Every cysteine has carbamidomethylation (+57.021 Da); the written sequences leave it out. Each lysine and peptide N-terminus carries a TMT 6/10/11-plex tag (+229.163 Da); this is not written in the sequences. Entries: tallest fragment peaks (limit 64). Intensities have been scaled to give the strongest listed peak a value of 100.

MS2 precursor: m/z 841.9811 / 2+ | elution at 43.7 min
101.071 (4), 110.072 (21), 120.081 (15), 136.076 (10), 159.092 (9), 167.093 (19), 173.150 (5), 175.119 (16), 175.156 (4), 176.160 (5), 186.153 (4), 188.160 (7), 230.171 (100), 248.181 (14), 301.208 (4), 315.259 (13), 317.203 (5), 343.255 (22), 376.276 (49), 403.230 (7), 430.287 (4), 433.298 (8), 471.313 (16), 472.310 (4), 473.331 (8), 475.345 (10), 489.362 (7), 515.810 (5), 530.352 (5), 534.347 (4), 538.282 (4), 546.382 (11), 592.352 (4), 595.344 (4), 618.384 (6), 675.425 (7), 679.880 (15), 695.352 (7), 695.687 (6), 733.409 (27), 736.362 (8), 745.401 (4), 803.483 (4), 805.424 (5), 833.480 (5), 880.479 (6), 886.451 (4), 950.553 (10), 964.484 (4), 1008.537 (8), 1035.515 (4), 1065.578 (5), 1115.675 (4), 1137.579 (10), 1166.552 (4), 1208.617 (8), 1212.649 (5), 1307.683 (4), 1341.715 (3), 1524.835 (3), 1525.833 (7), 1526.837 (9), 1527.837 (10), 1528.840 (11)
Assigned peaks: y1 +K (376.276); y2 +V (475.345); y3 +A (546.382); y4 +E (675.425); y5 +Q (803.483); y6 +F (950.553); y7 +D (1065.578); y8 +F (1212.649); b1 +L (343.255); b2 +Q (471.313); b3 +F (618.384); b4 +D (733.409); b5 +F (880.479); b6 +Q (1008.537); b7 +E (1137.579); b8 +A (1208.617); b9 +V (1307.683); a1 (315.259); imm. Q (101.071); imm. F (120.081); whole tag (230.171)
Suggested sequence: LQFDFQEAVK
Confidence: 99%
Modified residues: only the fixed ones
Molecular formula: C73[13C]8H125N15[15N]2O21
Monoisotopic mass: 1681.9445 Da
Matched intensity: 53%
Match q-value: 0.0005
Protein match: Mesenteric estrogen-dependent adipogenesis protein (MEDAG, Q5VYS4)
Location: 166-175
Neutral mass: 1681.948 Da
Order not shown by the fragments: none

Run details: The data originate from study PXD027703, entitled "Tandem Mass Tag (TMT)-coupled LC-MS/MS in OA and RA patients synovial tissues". The material is from Homo sapiens. Sample details: run type: fraction series; material: synovial tissue; mixed groups: rheumatoid arthritis pools and osteoarthritis pools; extract: high pH reversed-phase peptide fraction. Digested with trypsin. Setup: Q Exactive, HCD.